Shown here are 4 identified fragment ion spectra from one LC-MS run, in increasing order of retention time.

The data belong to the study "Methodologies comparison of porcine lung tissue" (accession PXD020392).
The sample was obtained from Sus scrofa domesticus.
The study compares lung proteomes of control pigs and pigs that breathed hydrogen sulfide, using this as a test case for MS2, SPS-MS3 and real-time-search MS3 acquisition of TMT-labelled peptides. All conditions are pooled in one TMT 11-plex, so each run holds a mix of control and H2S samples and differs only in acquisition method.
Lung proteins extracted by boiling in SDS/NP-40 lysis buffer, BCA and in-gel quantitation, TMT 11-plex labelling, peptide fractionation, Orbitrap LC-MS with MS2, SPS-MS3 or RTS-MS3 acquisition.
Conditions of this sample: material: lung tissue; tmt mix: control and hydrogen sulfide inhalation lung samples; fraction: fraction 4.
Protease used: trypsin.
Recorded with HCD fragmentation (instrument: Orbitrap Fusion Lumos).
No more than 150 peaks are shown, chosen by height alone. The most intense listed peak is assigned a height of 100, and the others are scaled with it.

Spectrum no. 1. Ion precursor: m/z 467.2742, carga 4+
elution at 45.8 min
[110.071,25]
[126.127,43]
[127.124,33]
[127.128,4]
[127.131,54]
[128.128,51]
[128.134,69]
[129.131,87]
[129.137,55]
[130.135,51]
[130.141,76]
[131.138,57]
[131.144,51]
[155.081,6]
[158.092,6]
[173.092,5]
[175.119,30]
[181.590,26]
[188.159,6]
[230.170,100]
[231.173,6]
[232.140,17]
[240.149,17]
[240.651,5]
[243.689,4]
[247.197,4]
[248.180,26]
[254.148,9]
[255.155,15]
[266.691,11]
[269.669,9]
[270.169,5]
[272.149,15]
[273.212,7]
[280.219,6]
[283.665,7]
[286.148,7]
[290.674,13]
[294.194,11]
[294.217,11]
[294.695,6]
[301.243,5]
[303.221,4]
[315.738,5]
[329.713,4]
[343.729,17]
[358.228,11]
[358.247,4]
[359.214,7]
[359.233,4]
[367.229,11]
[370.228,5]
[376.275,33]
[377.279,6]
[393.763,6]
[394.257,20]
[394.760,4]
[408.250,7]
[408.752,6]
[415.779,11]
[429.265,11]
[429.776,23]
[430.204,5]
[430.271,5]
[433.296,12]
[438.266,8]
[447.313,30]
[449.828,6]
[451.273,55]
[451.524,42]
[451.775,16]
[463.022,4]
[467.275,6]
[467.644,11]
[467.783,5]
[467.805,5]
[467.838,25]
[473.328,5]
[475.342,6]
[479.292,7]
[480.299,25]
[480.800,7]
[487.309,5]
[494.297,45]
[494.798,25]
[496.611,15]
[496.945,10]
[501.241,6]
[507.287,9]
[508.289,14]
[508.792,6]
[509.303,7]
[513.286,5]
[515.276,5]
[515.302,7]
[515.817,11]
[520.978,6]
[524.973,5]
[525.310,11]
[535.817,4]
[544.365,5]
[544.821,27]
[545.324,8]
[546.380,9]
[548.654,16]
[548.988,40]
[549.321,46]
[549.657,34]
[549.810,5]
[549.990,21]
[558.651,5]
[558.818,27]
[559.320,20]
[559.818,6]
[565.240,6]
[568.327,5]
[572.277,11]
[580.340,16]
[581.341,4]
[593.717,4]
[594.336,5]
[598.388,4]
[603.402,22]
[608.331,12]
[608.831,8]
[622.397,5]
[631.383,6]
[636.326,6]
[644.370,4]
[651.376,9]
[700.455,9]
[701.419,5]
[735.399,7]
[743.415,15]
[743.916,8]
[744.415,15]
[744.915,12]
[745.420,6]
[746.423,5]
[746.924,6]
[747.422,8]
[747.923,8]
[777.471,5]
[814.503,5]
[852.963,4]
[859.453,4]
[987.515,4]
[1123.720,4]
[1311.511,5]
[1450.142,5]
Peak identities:
* 175.119 = y1 +R
* 266.691 = y2²⁺ +K(+229.16)
* 294.217 = b1²⁺ +(+229.16)-K(+229.16)
* 394.257 = b3²⁺ +AE
* 429.776 = b4²⁺ +A
* 494.297 = b5²⁺ +E
* 558.818 = b6²⁺ +E
* 594.336 = b7²⁺ +A
* 158.092 = y1-NH3
* 549.810 = b6-H2O²⁺
* 451.273 = precursor-CH4SO⁴⁺
* 467.275 = precursor⁴⁺
* 230.170 = intact tag
* 126.127 = reporter
* 127.124 = reporter
* 127.128 = reporter
* 127.131 = reporter
* 128.128 = reporter
* 128.134 = reporter
* 129.131 = reporter
* 129.137 = reporter
* 130.135 = reporter
* 130.141 = reporter
* 131.138 = reporter
* 131.144 = reporter
* 231.173 = intact tag iso1
* 394.760 = b3²⁺ iso1
* 451.524 = precursor-CH4SO⁴⁺ iso1
* 451.775 = precursor-CH4SO⁴⁺ iso2
* 494.798 = b5²⁺ iso1
* 559.320 = b6²⁺ iso1
* 559.818 = b6²⁺ iso2
Call: (+229.16)-K(+229.16)AEAEEAM(+15.99)K(+229.16)R (0.90)
Modifications: a TMT 6/10/11-plex tag on the N-terminus, a TMT 6/10/11-plex tag on K1, oxidation on M8 and a TMT 6/10/11-plex tag on K9 | Monoisotopic mass: 1865.0649 Da | Measured neutral mass: 1865.068 Da

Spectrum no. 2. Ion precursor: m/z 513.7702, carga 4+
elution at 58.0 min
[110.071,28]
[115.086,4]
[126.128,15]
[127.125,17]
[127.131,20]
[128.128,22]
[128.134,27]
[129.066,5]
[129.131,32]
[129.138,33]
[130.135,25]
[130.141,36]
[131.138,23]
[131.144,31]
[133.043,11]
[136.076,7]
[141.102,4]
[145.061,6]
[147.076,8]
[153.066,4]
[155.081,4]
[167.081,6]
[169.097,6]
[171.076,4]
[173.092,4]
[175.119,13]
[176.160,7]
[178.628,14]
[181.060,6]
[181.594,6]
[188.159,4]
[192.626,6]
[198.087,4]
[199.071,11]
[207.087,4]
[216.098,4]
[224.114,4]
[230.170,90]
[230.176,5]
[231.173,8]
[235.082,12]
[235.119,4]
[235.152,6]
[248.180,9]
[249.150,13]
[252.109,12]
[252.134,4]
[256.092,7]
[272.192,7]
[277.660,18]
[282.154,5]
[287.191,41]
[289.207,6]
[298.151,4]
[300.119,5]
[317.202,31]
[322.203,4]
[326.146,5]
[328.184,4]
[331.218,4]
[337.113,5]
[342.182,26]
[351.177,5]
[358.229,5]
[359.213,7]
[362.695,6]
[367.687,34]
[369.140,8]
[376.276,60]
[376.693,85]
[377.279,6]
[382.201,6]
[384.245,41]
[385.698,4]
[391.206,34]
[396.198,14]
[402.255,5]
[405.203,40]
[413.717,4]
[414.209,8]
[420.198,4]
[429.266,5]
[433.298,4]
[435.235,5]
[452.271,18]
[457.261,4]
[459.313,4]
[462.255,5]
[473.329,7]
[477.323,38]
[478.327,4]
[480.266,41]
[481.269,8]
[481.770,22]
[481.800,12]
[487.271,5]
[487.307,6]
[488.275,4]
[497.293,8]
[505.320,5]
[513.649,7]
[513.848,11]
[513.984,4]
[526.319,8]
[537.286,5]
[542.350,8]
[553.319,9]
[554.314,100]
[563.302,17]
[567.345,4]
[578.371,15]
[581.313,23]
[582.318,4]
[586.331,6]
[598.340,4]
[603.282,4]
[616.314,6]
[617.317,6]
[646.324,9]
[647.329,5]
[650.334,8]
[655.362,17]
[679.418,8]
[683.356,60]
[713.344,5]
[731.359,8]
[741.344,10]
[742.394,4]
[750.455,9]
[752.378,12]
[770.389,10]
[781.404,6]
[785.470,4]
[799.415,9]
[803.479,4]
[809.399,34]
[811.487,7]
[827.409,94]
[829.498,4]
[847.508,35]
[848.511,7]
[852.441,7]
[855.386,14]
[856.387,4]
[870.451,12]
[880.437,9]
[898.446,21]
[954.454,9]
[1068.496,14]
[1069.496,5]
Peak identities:
* 376.276 = y1 +K(+229.16)
* 477.323 = y2 +T
* 578.371 = y3 +T
* 679.418 = y4 +T
* 750.455 = y5 +A
* 847.508 = y6 +P
* 317.202 = b1 +(+229.16)-S
* 480.266 = b2 +Y
* 581.313 = b3 +T
* 741.344 = b4 +C(+57.02)
* 855.386 = b5 +N
* 954.454 = b6 +V
* 1068.496 = b7 +N
* 603.282 = b8²⁺ +H
* 459.313 = y2-H2O
* 829.498 = y6-H2O
* 462.255 = b2-H2O
* 563.302 = b3-H2O
* 289.207 = a1
* 452.271 = a2
* 553.319 = a3
* 713.344 = a4
* 351.177 = int VNH
* 420.198 = int NHPA
* 110.071 = immonium H
* 133.043 = immonium C(cam)
* 136.076 = immonium Y
* 230.170 = intact tag
* 126.128 = reporter
* 127.125 = reporter
* 127.131 = reporter
* 128.128 = reporter
* 128.134 = reporter
* 129.131 = reporter
* 129.138 = reporter
* 130.135 = reporter
* 130.141 = reporter
* 131.138 = reporter
* 131.144 = reporter
* 231.173 = intact tag iso1
* 377.279 = y1 iso1
* 478.327 = y2 iso1
* 481.269 = b2 iso1
* 582.318 = b3 iso1
* 848.511 = y6 iso1
* 856.387 = b5 iso1
* 1069.496 = b7 iso1
Call: (+229.16)-SYTC(+57.02)NVNHPATTTK(+229.16) (0.99)
Modifications: a TMT 6/10/11-plex tag on the N-terminus, carbamidomethylation on C4 and a TMT 6/10/11-plex tag on K14 | Monoisotopic mass: 2051.0512 Da | Measured neutral mass: 2051.052 Da

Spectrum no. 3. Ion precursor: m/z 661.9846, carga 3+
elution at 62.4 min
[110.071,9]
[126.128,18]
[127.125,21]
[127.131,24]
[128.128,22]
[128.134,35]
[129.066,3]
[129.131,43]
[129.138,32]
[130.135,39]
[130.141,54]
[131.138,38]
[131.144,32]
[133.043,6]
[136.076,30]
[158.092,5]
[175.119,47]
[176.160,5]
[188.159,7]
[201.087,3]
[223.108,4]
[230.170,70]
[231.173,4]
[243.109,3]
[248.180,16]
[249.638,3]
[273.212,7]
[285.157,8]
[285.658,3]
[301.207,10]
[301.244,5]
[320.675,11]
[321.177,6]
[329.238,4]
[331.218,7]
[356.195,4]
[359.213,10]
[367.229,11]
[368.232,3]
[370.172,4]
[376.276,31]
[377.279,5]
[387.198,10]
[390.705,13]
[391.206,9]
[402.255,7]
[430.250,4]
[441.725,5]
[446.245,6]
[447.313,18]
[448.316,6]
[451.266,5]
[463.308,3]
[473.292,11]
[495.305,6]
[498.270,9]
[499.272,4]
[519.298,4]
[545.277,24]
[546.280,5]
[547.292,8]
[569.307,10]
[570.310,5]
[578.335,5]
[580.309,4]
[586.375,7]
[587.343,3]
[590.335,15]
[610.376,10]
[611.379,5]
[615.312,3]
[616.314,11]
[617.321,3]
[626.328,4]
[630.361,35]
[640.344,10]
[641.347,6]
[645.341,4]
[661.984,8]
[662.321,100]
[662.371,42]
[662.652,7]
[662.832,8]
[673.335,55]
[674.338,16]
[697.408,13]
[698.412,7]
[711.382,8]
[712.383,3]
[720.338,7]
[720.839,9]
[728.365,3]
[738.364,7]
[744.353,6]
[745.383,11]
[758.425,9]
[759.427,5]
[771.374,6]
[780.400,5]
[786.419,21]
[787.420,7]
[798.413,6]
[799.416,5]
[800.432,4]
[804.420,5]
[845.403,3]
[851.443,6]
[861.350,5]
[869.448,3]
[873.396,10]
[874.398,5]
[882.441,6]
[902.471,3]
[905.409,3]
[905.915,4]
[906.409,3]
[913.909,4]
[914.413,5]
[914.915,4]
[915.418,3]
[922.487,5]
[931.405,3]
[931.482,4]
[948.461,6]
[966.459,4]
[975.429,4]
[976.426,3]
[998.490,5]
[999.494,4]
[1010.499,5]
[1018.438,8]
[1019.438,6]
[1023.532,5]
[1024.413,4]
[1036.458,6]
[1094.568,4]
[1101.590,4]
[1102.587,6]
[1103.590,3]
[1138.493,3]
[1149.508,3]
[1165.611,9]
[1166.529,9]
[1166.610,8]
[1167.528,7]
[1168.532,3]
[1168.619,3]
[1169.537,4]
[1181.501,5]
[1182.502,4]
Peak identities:
* 175.119 = y1 +R
* 387.198 = y3 +PD
* 720.338 = y13²⁺
* 301.207 = b1 +(+229.16)-A
* 430.250 = b2 +E
* 545.277 = b3 +D
* 616.314 = b4 +A
* 673.335 = b5 +G
* 786.419 = b6 +I
* 905.409 = b15²⁺
* 158.092 = y1-NH3
* 370.172 = y3-NH3
* 771.374 = y7-NH3
* 931.405 = y8-NH3
* 1018.438 = y9-NH3
* 1181.501 = y10-NH3
* 273.212 = a1
* 402.255 = a2
* 645.341 = a5
* 758.425 = a6
* 661.984 = precursor³⁺
* 133.043 = immonium C(cam)
* 136.076 = immonium Y
* 230.170 = intact tag
* 126.128 = reporter
* 127.125 = reporter
* 127.131 = reporter
* 128.128 = reporter
* 128.134 = reporter
* 129.131 = reporter
* 129.138 = reporter
* 130.135 = reporter
* 130.141 = reporter
* 131.138 = reporter
* 131.144 = reporter
* 231.173 = intact tag iso1
* 546.280 = b3 iso1
* 617.321 = b4 iso1
* 674.338 = b5 iso1
* 720.839 = y13²⁺ iso1
* 759.427 = a6 iso1
* 787.420 = b6 iso1
* 905.915 = b15²⁺ iso1
* 906.409 = b15²⁺ iso2
* 1019.438 = y9-NH3 iso1
* 1182.502 = y10-NH3 iso1
Call: (+229.16)-AEDAGIYSC(+57.02)GSTRPDR (0.99)
Modifications: a TMT 6/10/11-plex tag on the N-terminus and carbamidomethylation on C9 | Monoisotopic mass: 1982.9319 Da | Measured neutral mass: 1982.932 Da
Likely also present: (+229.16)-HMAAASAEC(+57.02)QSYAK(+229.16)/3 at m/z 661.67, with y1 376.276, y2 447.313, b2 498.270, b3 569.307, y3 610.376, b4 640.344, y4 697.408, b5 711.382, b6 798.413, b7 869.448, b8 998.490

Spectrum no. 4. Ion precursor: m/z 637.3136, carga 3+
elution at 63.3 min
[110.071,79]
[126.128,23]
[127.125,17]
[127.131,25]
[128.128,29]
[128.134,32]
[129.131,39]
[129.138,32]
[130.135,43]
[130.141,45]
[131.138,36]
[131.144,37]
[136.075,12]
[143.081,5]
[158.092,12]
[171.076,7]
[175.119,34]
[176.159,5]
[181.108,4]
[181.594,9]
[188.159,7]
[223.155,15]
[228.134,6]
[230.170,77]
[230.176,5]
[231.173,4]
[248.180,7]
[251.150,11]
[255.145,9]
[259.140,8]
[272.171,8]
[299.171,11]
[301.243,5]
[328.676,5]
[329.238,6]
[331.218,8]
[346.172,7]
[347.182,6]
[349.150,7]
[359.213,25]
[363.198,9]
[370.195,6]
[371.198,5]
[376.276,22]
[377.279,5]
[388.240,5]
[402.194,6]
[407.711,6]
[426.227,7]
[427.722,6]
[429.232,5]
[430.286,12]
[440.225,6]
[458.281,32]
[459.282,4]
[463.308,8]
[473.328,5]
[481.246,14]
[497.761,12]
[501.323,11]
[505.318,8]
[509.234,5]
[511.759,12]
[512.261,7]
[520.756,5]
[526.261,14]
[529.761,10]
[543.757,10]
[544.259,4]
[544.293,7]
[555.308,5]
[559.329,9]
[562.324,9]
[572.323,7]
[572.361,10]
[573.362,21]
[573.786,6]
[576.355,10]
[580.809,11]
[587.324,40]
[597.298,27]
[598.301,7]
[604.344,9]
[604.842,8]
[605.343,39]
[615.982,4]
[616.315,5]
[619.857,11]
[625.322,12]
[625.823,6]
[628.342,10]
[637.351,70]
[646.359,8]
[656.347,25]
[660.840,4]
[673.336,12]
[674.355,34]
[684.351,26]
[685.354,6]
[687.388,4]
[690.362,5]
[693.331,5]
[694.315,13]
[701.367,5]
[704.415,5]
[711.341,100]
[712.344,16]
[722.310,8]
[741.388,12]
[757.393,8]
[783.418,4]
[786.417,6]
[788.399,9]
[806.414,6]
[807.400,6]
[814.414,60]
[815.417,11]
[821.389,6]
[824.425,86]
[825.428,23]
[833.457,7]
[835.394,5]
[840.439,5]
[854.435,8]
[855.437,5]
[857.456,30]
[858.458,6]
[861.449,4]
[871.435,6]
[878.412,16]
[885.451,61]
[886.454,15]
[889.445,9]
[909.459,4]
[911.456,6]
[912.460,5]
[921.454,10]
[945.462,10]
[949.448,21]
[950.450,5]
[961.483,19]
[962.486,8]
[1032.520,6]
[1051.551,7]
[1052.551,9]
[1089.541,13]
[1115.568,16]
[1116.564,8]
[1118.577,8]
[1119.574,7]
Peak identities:
* 175.119 = y1 +R
* 363.198 = y3 +ST
* 526.261 = y4 +Y
* 597.298 = y5 +A
* 711.341 = y6 +N
* 824.425 = y7 +L
* 961.483 = y8 +H
* 481.246 = y8²⁺
* 1032.520 = y9 +A
* 1089.541 = y10 +G
* 359.213 = b1 +(+229.16)-E
* 458.281 = b2 +V
* 587.324 = b3 +E
* 674.355 = b4 +S
* 821.389 = b5 +M(+15.99)
* 878.412 = b6 +G
* 949.448 = b7 +A
* 543.757 = b8²⁺ +H
* 158.092 = y1-NH3
* 259.140 = y2-NH3
* 346.172 = y3-NH3
* 509.234 = y4-NH3
* 693.331 = y6-H2O
* 694.315 = y6-NH3
* 806.414 = y7-H2O
* 807.400 = y7-NH3
* 656.347 = b4-H2O
* 757.393 = b5-CH4SO
* 814.414 = b6-CH4SO
* 885.451 = b7-CH4SO
* 331.218 = a1
* 430.286 = a2
* 559.329 = a3
* 646.359 = a4
* 921.454 = a7
* 615.982 = precursor-CH4SO³⁺
* 223.155 = int HL-CO
* 228.134 = int LN
* 251.150 = int HL
* 299.171 = int LNA
* 349.150 = int NAY
* 110.071 = immonium H
* 136.075 = immonium Y
* 230.170 = intact tag
* 126.128 = reporter
* 127.125 = reporter
* 127.131 = reporter
* 128.128 = reporter
* 128.134 = reporter
* 129.131 = reporter
* 129.138 = reporter
* 130.135 = reporter
* 130.141 = reporter
* 131.138 = reporter
* 131.144 = reporter
* 231.173 = intact tag iso1
* 459.282 = b2 iso1
* 544.259 = b8²⁺ iso1
* 598.301 = y5 iso1
* 616.315 = precursor-CH4SO³⁺ iso1
* 712.344 = y6 iso1
* 815.417 = b6-CH4SO iso1
* 825.428 = y7 iso1
* 886.454 = b7-CH4SO iso1
* 950.450 = b7 iso1
* 962.486 = y8 iso1
Call: (+229.16)-EVESM(+15.99)GAHLNAYSTR (0.99)
Modifications: a TMT 6/10/11-plex tag on the N-terminus and oxidation on M5 | Monoisotopic mass: 1908.9203 Da | Protein match: Cytochrome b-c1 complex subunit 1, mitochondrial (UQCRC1, A0A4X1T0P2) | Protein's organism: Sus scrofa | Measured neutral mass: 1908.919 Da